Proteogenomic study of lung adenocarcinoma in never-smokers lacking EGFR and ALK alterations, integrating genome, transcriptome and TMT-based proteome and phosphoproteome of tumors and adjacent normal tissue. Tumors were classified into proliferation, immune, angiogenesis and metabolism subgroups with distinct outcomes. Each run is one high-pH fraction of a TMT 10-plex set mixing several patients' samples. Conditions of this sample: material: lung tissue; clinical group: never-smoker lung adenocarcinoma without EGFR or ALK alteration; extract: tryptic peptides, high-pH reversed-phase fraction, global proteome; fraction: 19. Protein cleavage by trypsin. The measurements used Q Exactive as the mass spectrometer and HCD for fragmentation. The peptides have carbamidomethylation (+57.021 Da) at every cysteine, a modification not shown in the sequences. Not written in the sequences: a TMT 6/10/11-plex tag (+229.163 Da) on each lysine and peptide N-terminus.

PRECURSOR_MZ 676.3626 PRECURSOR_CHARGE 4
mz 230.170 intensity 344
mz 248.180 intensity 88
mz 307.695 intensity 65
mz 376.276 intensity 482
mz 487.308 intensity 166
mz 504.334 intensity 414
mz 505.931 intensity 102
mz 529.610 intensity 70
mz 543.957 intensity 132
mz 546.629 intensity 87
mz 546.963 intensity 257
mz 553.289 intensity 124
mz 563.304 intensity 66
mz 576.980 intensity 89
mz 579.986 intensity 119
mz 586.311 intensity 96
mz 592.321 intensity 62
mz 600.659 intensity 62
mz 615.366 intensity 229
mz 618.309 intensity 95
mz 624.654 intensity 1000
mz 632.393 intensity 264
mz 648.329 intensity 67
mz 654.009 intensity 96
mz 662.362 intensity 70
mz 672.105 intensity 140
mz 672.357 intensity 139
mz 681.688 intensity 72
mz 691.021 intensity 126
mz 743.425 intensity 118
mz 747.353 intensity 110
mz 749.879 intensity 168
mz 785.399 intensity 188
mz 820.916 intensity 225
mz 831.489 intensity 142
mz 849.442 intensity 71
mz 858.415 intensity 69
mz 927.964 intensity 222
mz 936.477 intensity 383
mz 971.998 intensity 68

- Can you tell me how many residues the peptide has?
  Residues: 19.

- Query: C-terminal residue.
  K, lysine.

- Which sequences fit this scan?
  #1 MQEEVVRREEAAVDAQQQK (99%)

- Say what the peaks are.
  376.276: y1, 504.334: y2, 632.393: y3, 831.489: y5, 618.309: b3, 747.353: b4, 505.931: b10^3+, 529.610: b11^3+, 553.289: b12^3+, 586.311: b13^3+, 936.477: b14^2+, 624.654: b14^3+, 971.998: b15^2+, 648.329: b15^3+, 691.021: b16^3+, 487.308: y2-NH3, 615.366: y3-NH3, 743.425: y4-NH3, 749.879: b10-NH3^2+, 785.399: b11-NH3^2+, 820.916: b12-NH3^2+, 927.964: b14-NH3^2+, 672.105: parent-NH3^4+, 230.170: whole tag, 672.357: parent-NH3^4+ M+1

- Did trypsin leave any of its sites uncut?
  n = 2; after R7 and R8.

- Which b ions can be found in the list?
  b3, b4, b10, b11, b12, b13, b14, b15 and b16.

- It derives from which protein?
  Plectin (PLEC, Q15149), residues 1534 to 1552.

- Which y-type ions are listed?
  y1, y2, y3 and y5.